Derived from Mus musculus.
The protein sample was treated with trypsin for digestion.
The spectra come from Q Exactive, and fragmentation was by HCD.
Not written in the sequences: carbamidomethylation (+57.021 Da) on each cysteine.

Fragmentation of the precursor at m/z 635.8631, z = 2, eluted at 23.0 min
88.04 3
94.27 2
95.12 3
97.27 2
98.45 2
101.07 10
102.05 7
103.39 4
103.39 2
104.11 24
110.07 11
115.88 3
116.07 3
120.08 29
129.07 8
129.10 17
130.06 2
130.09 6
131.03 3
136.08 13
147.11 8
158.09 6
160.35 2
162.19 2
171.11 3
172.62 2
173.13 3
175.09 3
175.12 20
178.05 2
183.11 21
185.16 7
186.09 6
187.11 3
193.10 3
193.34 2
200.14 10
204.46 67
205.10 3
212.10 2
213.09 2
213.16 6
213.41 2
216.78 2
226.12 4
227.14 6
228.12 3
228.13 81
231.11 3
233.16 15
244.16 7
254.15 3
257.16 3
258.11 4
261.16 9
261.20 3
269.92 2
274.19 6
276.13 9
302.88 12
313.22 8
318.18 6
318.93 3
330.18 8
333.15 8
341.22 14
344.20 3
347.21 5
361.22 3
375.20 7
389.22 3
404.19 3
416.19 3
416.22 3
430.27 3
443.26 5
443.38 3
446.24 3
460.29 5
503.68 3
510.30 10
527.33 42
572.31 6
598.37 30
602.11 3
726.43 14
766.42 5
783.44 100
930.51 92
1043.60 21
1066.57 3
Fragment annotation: 783.44 (y8) | 930.51 (y9) | 228.13 (b3) | 527.33 (y5) | 598.37 (y6) | 120.08 (imm. F) | 1043.60 (y10) | 175.12 (y1) | 233.16 (internal-LF-CO) | 341.22 (b4) | 726.43 (y7) | 101.07 (a2) | 200.14 (a3) | 510.30 (y5-NH3) | 261.16 (internal-LF) | 313.22 (a4) | 333.15 (internal-FGQ) | 129.07 (b2) | 185.16 (internal-VL-CO) | 213.16 (internal-VL) | 158.09 (y1-NH3) | 274.19 (y2) | 318.18 (internal-LFG) | 186.09 (internal-GQ) | 766.42 (y8-NH3) | 226.12 (internal-APG) | 205.10 (internal-FG) | 430.27 (y4) | 257.16 (y2-NH3) | 171.11 (internal-AV) | 446.24 (internal-LFGQ) | 404.19 (internal-FGQA) | 254.15 (internal-PGV)
Possible sequences:
#1 GAVLFGQAPGVVR | almost certain
Modifications: none
Mass error: -6.1 ppm
Intensity explained: 63%
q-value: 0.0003
Observed mass: 1269.712 Da
Order not shown by the fragments: G1-A2, G10-V11